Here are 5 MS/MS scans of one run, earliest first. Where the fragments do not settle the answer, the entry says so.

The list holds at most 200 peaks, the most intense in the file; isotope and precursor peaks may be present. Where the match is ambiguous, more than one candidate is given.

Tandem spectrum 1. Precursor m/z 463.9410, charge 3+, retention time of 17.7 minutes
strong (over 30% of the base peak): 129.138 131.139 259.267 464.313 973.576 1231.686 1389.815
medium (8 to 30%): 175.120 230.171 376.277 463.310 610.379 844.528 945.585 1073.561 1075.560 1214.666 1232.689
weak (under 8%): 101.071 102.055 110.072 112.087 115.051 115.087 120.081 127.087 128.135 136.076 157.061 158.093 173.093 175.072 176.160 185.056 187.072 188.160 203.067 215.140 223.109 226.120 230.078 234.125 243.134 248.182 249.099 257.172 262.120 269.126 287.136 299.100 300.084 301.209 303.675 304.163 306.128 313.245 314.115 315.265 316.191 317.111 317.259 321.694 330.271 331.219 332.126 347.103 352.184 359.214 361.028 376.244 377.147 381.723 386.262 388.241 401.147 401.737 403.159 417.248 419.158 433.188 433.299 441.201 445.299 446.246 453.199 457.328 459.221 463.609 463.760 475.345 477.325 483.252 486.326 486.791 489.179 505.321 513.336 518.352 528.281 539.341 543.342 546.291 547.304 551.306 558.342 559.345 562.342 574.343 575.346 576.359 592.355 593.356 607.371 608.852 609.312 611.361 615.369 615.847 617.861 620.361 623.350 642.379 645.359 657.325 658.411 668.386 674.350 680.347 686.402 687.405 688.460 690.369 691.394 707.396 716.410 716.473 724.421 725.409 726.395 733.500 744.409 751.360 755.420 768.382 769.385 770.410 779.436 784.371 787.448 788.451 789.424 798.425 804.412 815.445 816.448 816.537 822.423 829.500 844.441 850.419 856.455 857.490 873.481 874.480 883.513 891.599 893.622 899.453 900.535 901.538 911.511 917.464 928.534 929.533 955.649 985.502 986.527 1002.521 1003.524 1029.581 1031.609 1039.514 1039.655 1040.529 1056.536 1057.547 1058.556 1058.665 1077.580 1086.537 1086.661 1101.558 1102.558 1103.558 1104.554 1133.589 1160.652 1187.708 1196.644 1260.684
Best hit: [TMT6plex]-EK[TMT6plex]QEIER
Certainty: secure
Calculated monoisotopic mass: 1388.8029 Da
Matched intensity: 33%
Backbone bonds with an ion: 6 of 6
Explained peaks:
y1 175.120
y2 304.163
y3 417.248
y4 546.291
y5 674.350
y6 1031.609
b1 359.214
b2 716.473
b3 844.528
b4 973.576
b5 1086.661
y1-NH3 158.093
y2-NH3 287.136
y4-H2O 528.281
y5-NH3 657.325
a1 331.219
a3 816.537
a4 945.585
a5 1058.665
precursor 1389.815
imm(Q) 101.071
imm(E) 102.055
imm(R-NH3) 112.087
cleaved tag 230.171
tag reporter 128.135
tag reporter 129.138
tag reporter 131.139

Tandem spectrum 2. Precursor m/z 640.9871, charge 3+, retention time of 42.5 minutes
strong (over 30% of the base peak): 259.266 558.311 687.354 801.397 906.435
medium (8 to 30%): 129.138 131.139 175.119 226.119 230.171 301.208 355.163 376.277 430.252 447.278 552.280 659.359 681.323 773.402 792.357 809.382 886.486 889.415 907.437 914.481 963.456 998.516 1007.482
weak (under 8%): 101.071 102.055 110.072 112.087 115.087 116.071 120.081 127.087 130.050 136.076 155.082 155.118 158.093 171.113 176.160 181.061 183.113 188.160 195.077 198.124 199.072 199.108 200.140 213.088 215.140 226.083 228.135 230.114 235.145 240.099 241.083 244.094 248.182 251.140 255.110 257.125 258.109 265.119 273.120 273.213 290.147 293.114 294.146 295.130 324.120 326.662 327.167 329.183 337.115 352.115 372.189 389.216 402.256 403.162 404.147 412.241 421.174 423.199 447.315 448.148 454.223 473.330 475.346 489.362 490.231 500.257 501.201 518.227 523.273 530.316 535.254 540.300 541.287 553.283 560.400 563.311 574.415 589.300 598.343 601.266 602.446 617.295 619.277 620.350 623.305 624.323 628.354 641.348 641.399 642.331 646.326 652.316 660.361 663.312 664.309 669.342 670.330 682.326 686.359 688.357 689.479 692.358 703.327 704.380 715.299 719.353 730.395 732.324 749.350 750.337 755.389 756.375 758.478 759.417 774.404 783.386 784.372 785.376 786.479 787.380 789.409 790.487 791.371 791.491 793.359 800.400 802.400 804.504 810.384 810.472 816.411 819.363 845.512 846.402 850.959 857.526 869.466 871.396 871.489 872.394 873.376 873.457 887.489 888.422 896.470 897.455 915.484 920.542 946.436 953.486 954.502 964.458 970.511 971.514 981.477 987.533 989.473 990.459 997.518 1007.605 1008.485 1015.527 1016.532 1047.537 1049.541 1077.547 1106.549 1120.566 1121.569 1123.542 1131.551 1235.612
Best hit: [TMT6plex]-AEQENITPQEYVDR
Certainty: secure
Calculated monoisotopic mass: 1919.9428 Da
Matched intensity: 77%
Backbone bonds with an ion: 13 of 13
Explained peaks:
y1 175.119
y2 290.147
y3 389.216
y4 552.280
y5 681.323
y6 809.382
y7 906.435
y8 1007.482
y9 1120.566
b1 301.208
b2 430.252
b3 558.311
b4 687.354
b5 801.397
b6 914.481
b7 1015.527
y1-NH3 158.093
y2-NH3 273.120
y3-NH3 372.189
y4-NH3 535.254
y5-H2O 663.312
y6-H2O 791.371
y6-NH3 792.357
y7-H2O 888.422
y7-NH3 889.415
y8-H2O 989.473
y8-NH3 990.459
b2-H2O 412.241
b3-H2O 540.300
b3-NH3 541.287
b4-H2O 669.342
b4-NH3 670.330
b5-H2O 783.386
b5-NH3 784.372
b6-H2O 896.470
b6-NH3 897.455
b7-H2O 997.518
a1 273.213
a2 402.256
a3 530.316
a4 659.359
a5 773.402
a6 886.486
a7 987.533
TP-CO internal 171.113
PQ-CO internal 198.124
TP internal 199.108
NI-CO internal 200.140
IT internal 215.140
EN-H2O internal 226.083
PQ internal 226.119
NI internal 228.135
EQ-CO internal 230.114
EQ-H2O internal 240.099
EN internal 244.094
EQ internal 258.109
EY-CO internal 265.119
EY internal 293.114
TPQ internal 327.167
NIT internal 329.183
PQE internal 355.163
QEY-H2O internal 403.162
QEY internal 421.174
PQEY internal 518.227
PQEYV internal 617.295
PQEYVD internal 732.324
imm(Q) 101.071
imm(E) 102.055
imm(R-NH3) 112.087
imm(Y) 136.076
cleaved tag 230.171
tag reporter 129.138
tag reporter 131.139
y4 isotope 553.283
a4 isotope 660.361
y5 isotope 682.326
b4 isotope 688.357
a5 isotope 774.404
b5-NH3 isotope 785.376
y6-NH3 isotope 793.359
b5 isotope 802.400
y6 isotope 810.384
a6 isotope 887.489
y7 isotope 907.437
b6 isotope 915.484
y8 isotope 1008.485
b7 isotope 1016.532
y9 isotope 1121.569

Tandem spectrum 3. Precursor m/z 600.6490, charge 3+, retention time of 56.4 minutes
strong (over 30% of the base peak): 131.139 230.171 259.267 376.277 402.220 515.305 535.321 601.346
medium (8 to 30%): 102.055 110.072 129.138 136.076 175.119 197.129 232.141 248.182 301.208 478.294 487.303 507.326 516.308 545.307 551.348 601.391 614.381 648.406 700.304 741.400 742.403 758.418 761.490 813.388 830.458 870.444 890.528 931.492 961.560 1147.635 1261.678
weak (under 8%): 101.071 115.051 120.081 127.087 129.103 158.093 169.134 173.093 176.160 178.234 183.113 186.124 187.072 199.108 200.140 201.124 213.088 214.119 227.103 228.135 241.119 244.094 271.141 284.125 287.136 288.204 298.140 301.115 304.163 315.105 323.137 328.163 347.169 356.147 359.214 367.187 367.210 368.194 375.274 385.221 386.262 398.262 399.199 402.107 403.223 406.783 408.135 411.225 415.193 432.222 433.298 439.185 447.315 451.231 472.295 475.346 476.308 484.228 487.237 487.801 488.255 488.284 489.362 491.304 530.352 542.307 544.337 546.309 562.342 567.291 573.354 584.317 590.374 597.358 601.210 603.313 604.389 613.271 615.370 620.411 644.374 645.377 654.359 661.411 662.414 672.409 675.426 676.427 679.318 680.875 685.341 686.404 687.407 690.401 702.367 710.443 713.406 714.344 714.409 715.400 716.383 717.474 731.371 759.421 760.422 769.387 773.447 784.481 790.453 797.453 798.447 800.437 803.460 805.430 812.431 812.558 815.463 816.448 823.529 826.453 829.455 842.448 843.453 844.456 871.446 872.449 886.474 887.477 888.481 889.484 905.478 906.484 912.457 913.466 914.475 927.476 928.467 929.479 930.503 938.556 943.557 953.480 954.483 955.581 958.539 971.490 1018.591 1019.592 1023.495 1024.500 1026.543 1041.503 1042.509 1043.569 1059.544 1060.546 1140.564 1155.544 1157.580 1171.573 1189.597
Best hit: [TMT6plex]-GDIPEETANVLQER
Certainty: secure
Calculated monoisotopic mass: 1798.9264 Da
Matched intensity: 32%
Backbone bonds with an ion: 11 of 13
Explained peaks:
y1 175.119
y2 304.163
y3 432.222
y4 545.307
y5 644.374
y6 758.418
y7 829.455
y8 930.503
y9 1059.544
b2 402.220
b3 515.305
b5 741.400
b6 870.444
b7 971.490
y1-NH3 158.093
y2-NH3 287.136
y3-NH3 415.193
y7-NH3 812.431
y10-NH3 1171.573
b7-H2O 953.480
a5 713.406
a6 842.448
PEE internal 356.147
imm(Q) 101.071
imm(E) 102.055
cleaved tag 230.171
tag reporter 129.138
tag reporter 131.139
b2 isotope 403.223
b3 isotope 516.308
y4 isotope 546.309
y5 isotope 645.377
a5 isotope 714.409
b5 isotope 742.403
y6 isotope 759.421
y6 2nd isotope 760.422
a6 isotope 843.453
b6 isotope 871.446
b6 2nd isotope 872.449
b7-H2O isotope 954.483

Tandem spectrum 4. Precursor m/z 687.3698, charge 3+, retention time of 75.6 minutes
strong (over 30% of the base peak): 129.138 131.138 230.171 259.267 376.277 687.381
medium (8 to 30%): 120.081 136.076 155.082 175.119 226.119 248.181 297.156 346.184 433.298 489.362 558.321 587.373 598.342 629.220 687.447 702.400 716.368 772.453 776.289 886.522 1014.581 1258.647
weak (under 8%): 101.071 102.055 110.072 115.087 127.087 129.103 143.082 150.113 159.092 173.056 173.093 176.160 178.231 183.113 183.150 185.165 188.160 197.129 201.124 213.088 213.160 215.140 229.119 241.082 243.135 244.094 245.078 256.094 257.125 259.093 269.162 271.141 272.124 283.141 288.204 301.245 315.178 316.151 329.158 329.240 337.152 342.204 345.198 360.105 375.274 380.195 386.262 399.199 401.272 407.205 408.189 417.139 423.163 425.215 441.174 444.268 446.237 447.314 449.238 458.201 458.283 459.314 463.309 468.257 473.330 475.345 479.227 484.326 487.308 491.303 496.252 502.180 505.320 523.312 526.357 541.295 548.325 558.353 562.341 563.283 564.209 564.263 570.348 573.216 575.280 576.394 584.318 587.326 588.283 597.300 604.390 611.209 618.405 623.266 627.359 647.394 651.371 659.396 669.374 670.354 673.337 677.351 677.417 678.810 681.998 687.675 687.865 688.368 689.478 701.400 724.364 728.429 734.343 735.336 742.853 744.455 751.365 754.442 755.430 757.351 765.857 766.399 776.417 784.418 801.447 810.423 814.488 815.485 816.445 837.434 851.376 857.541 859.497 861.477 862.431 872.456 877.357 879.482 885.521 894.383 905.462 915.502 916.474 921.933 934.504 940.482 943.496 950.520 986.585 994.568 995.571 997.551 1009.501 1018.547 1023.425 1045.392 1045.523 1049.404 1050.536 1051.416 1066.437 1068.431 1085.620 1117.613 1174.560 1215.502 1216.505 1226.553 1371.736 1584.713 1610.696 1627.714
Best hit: [TMT6plex]-DIEEVQVLEVIDHHR
Certainty: probable
Calculated monoisotopic mass: 2059.0901 Da
Matched intensity: 18%
Backbone bonds with an ion: 12 of 14
Explained peaks:
y1 175.119
y3 449.238
y4 564.263
y5 677.351
y6 776.417
y7 905.462
y8 1018.547
y9 1117.613
b1 345.198
b2 458.283
b3 587.326
b4 716.368
b6 943.496
a6 915.502
imm(Q) 101.071
imm(E) 102.055
imm(H) 110.072
cleaved tag 230.171
tag reporter 129.138
tag reporter 131.138

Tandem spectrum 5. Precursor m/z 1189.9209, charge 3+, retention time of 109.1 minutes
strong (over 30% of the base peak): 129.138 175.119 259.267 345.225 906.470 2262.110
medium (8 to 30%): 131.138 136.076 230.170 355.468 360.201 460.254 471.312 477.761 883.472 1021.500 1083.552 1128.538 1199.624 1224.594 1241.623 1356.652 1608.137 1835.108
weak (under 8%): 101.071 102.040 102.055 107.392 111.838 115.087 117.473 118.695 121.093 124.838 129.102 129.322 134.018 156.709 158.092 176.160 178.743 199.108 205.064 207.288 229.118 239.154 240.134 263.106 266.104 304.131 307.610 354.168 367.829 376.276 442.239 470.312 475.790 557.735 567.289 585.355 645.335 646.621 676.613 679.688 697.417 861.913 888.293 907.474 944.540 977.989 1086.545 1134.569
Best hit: [TMT6plex]-VAAPEADAELIDLDQAIEEGAEESLNADVNAR
Certainty: uncertain
Explained peaks:
y1 175.119
y3 360.201
y6 645.335
b3 471.312
b7 883.472
b9 1083.552
y1-NH3 158.092
y4-NH3 442.239
AAP internal 240.134
imm(Q) 101.071
imm(E) 102.055
cleaved tag 230.170
tag reporter 129.138
tag reporter 131.138

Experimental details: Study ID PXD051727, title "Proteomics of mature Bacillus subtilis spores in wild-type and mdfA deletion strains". Organism: Bacillus subtilis PY79. The sample: strain: PY79; material: mature spores; extract: high pH reversed-phase peptide fraction; fraction: 1. Peptides were generated by digestion with trypsin. Data were collected on Orbitrap Fusion.